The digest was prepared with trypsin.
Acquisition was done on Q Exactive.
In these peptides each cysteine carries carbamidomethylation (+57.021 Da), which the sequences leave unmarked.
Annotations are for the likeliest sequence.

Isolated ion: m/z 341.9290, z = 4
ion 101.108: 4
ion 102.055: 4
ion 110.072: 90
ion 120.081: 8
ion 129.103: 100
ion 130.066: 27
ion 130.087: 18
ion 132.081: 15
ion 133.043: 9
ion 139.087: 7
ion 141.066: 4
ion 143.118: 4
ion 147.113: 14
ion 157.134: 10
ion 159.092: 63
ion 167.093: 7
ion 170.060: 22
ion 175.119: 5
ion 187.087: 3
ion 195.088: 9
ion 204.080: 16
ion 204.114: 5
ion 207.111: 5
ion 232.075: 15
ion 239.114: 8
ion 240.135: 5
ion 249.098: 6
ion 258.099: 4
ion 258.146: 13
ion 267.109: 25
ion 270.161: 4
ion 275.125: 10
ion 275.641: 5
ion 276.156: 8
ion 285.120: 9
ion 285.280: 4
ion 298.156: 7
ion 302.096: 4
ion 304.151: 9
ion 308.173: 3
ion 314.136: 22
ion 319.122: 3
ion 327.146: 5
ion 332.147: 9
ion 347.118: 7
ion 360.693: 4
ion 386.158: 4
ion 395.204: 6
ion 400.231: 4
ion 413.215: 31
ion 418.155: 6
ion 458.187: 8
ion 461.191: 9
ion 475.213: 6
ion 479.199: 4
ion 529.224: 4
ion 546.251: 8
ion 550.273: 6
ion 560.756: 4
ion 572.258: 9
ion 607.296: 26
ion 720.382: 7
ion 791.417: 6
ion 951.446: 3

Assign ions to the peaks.
mz,ion
129.103,y1-H2O
110.072,H immonium
159.092,W immonium
413.215,y3
607.296,y5
267.109,int. HE
130.087,y1-NH3
204.080,int. CA-CO
232.075,int. CA
147.113,y1
258.146,y2-H2O
275.125,int. HH
304.151,y5++
332.147,int. GHH
133.043,C(cam) immonium
195.088,int. GH
461.191,int. GHHE
276.156,y2
239.114,int. HE-CO
546.251,int. KWCA
347.118,int. WC
167.093,int. GH-CO
720.382,y6
475.213,int. KWC
550.273,y4
418.155,int. WCA
249.098,int. HE-H2O
791.417,y7
395.204,y3-H2O
275.641,y4++
207.111,y3++
101.108,K immonium
102.055,E immonium
360.693,y6++
560.756,y9-NH3++
319.122,int. WC-CO
951.446,y8
308.173,int. IGH

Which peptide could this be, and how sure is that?
VKWCAIGHHEK [0.99]

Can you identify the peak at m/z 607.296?
That's y5 at m/z 607.296, in other words the last 5 residues (GHHEK), charge 1+.

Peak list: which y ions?
y1, y2, y3, y4, y5, y6, y7 and y8.

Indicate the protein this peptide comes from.
Serotransferrin (TF, P27425), residues 363 to 373; number of other genes with the same peptide: 1.